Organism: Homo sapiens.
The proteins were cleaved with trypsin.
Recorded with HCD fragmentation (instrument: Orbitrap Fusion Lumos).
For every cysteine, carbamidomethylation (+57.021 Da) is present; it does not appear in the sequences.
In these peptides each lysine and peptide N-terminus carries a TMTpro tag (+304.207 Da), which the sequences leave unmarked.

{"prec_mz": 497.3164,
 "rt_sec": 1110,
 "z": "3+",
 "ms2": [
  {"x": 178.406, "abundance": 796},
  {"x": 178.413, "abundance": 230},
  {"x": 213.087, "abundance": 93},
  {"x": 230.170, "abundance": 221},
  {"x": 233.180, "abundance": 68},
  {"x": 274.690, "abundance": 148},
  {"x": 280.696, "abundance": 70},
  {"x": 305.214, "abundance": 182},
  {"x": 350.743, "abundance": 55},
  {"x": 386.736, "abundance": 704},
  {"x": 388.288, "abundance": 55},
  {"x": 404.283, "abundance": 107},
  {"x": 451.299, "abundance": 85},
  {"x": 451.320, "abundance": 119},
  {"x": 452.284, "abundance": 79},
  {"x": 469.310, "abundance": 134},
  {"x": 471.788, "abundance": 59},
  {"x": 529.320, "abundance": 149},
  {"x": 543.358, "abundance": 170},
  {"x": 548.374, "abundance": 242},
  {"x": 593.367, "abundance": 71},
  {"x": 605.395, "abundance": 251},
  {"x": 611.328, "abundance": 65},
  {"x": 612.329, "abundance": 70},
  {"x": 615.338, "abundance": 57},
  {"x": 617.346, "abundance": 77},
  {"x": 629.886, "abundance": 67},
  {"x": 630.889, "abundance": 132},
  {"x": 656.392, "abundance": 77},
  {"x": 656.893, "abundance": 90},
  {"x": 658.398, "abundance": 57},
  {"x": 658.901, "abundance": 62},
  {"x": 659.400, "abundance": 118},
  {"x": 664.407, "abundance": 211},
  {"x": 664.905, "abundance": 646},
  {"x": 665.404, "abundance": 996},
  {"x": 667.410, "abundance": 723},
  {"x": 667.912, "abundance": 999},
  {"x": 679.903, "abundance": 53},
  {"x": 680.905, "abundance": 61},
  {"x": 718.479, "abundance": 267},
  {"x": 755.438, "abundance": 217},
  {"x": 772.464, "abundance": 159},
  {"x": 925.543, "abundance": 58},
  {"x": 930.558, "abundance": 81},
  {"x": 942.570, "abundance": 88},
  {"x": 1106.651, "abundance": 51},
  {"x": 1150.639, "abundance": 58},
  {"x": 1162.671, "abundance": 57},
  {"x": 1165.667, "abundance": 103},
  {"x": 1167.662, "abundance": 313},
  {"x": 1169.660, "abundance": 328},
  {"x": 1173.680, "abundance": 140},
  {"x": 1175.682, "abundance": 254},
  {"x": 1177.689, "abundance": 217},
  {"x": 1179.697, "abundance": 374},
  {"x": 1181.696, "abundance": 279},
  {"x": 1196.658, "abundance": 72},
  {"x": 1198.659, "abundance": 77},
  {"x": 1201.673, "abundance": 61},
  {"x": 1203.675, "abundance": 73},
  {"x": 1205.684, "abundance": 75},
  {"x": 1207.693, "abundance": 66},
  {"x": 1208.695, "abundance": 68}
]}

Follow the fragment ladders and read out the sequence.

A neutral mass of 1488.927 Da follows from the precursor at m/z 497.3164 with charge 3+.

y-ion series, C-terminus onward, starting at 19.018 (water plus a proton):
y1 451.320: +432.302 = K(+304.21)
y2 548.374: +97.054 = P
y3 605.395: +57.021 = G
y4 718.479: +113.084 = L/I
y6 930.558: +212.079 = a gap that could be D + P
From: last y ion; to: whole peptide (MH+); difference: 559.38 = a gap that could be R + V, after taking off the terminal +304.21

b ions, from the N-terminus, starting at a proton (1.007):
b1 404.283: +403.276 = V with the terminal +304.21
b(n) 772.464: +368.181 = a stretch that the mass alone does not identify
b(n) 942.570: +170.106 = a gap that could be A + V, or G + L/I
From the last b ion up to MH+ less water: 529.35 = a gap that could be K(+304.21) + P

The complement of y 930.558 lies 156.10 from b 404.283: R

Together the steps give VR[212.079 Da]LGPK, with each open stretch written as its mass. Any L could be I.

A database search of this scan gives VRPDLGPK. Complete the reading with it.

PD weighs 212.080, for the gap of 212.079.
Its calculated mass is 1488.927 Da, and the precursor gives 1488.927.

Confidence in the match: 0.99
Annotation:
274.690 → y2 2+
280.696 → b2 2+
305.214 → tag ion
386.736 → b4 2+
404.283 → b1
451.320 → y1
471.788 → b6 2+
543.358 → b2-NH3
548.374 → y2
605.395 → y3
718.479 → y4
755.438 → b4-NH3
772.464 → b4
925.543 → b6-NH3
930.558 → y6
942.570 → b6